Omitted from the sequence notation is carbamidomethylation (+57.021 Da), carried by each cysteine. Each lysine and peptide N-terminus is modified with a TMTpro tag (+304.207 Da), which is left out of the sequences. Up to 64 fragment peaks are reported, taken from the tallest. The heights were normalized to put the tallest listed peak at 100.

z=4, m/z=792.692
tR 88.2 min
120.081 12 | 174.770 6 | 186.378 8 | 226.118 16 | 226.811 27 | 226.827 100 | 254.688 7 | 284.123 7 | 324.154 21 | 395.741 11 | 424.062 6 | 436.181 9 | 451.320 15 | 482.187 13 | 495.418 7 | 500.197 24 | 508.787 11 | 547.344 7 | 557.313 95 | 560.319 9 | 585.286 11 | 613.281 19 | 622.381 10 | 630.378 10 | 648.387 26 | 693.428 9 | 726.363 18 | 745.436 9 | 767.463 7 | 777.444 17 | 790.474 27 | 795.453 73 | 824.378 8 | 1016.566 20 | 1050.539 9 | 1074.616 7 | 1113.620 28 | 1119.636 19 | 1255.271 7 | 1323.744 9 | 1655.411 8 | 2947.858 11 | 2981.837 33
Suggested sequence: ELTFPQVPGETDIIPLPPEPANKG
Match probability: 0.90
Alternative assignments: none
Formula: C133[13C]14H233N29[15N]4O43
Theoretical neutral mass: 3166.7411 Da
Matched intensity: 59%
Cleavages seen: 10 of 23
Protein match: Putative pirin-related protein (Bd1232, Q6MNL6)
Peak labels: 120.081: imm(F), 226.118: int(PQ), 284.123: int(PGE), 324.154: int(PPE), 395.741: y(5) 2+, 500.197: int(PGETD), 508.787: y(7) 2+, 547.344: b(2), 557.313: y(8) 2+, 613.281: int(PGETDI), 622.381: y(3), 630.378: b(3)-H2O, 648.387: b(3), 693.428: y(4), 767.463: a(4), 777.444: b(4)-H2O, 790.474: y(5), 795.453: b(4), 1016.566: y(7), 1113.620: y(8), 1119.636: b(7), 1323.744: y(10)

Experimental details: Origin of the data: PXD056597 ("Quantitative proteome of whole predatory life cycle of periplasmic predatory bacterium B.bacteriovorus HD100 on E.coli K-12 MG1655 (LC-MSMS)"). Species: Bdellovibrio bacteriovorus HD100. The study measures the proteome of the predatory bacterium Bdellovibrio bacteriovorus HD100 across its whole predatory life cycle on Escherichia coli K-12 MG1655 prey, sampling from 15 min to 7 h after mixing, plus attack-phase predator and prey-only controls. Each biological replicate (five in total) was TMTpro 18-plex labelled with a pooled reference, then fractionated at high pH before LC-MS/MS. Cell pellets boiled in SDS/DTT, SP3 cleanup, trypsin digestion, TMTpro 18-plex labelling with pooled reference, high-pH reversed-phase prefractionation into 9 pools, nano-LC C18 DDA on Orbitrap with HCD. The sample: strain: HD100 and K-12 MG1655; material: cell pellet; genotype: wild type; medium: Ca/HEPES buffer. Peptides were generated by digestion with trypsin. Recorded on Orbitrap Fusion Lumos.